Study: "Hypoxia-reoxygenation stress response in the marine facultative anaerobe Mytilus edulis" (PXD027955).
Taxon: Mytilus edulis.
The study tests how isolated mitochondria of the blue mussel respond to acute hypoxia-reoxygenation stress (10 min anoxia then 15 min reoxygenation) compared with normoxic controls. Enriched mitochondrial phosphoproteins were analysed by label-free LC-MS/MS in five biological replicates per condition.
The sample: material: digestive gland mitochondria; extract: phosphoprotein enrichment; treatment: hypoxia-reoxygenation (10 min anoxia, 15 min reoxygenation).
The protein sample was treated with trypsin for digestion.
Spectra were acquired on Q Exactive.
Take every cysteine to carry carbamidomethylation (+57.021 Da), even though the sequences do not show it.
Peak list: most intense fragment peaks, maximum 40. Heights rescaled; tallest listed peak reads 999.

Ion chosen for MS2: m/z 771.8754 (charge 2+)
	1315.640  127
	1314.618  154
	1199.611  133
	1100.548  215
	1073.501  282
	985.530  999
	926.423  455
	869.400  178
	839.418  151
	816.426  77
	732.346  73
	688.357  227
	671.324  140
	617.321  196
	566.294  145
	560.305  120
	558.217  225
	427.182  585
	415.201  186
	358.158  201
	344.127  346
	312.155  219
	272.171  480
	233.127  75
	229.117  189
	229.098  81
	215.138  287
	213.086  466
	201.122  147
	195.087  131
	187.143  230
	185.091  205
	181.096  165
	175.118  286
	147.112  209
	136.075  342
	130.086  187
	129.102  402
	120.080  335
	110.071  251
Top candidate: IDELFGHNAELER
Estimated confidence: fairly high
Molecular formula: C67H103N19O23; Precursor error: -7.2 ppm; Matched intensity: 21%; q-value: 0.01; Source protein: Small ribosomal subunit protein uS15m (MEDL_26192, A0A8S3S193); Protein positions: 138-150; Taxon: Mytilus edulis; Observed mass: 1541.736 Da; Order taken from the database: I1-D2, L4-N8, A9-E12
Marked peaks:
- Imm-H, 110.071
- Imm-F, 120.080
- y1, 175.118
- a2, 201.122
- b2, 229.117
- b3, 358.158
- y5, 617.321
- b8, 926.423